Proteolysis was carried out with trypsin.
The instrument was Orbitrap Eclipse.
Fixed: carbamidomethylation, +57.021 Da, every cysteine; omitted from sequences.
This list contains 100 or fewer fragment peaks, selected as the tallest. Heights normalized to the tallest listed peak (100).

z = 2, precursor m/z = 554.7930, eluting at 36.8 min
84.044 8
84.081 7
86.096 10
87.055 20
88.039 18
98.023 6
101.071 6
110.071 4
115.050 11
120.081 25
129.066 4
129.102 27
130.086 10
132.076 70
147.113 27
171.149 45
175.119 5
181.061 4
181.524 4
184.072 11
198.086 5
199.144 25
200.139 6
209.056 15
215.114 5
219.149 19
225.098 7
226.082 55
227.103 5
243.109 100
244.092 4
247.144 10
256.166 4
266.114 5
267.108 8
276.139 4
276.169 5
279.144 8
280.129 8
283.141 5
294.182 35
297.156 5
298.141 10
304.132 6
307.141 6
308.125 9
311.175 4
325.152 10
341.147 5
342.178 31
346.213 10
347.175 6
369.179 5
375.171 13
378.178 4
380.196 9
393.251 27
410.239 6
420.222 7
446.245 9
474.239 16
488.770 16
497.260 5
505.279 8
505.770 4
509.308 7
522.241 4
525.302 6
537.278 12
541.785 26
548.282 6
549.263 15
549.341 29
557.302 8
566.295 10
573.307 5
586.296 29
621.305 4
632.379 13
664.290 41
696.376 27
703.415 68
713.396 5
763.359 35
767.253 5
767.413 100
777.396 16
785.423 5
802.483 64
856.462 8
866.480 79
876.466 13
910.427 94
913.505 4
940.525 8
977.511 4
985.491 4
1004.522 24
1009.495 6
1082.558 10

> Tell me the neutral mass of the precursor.
Result 1107.571 Da; calc: (m/z − 1.00728) × 2.

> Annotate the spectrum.
147.113 y1 +K, 294.182 y2 +F, 393.251 y3 +V, 549.341 y5 +GV, 696.376 y6 +M[Oxidation], 767.413 y7 +A, 866.480 y8 +V, 243.109 b2 +NQ, 342.178 b3 +V, 129.102 y1-H2O, 130.086 y1-NH3, 276.169 y2-H2O, 632.379 y6-CH4SO, 703.415 y7-CH4SO, 802.483 y8-CH4SO, 977.511 y9-NH3, 225.098 b2-H2O, 226.082 b2-NH3, 325.152 b3-NH3, 87.055 a1, 215.114 a2, 256.166 int(GVV), 304.132 int(M[Oxidation]GV), 346.213 int(VVF), 375.171 int(VAM[Oxidation]G), 84.044 Q-NH3 immonium, 84.081 K-NH3 immonium, 101.071 Q immonium, 120.081 F immonium

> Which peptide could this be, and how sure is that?
NQVAM[Oxidation]GVVFK
P(correct): 0.99
Likely interfering peptide: EHLVSPAGDAGVPEAAKPAENR/4 at m/z 554.53, with 175.119 y1, 267.108 b2, 380.196 b3, 566.295 b5, 586.296 y5, 785.423 y7, 856.462 y8, 1082.558 y10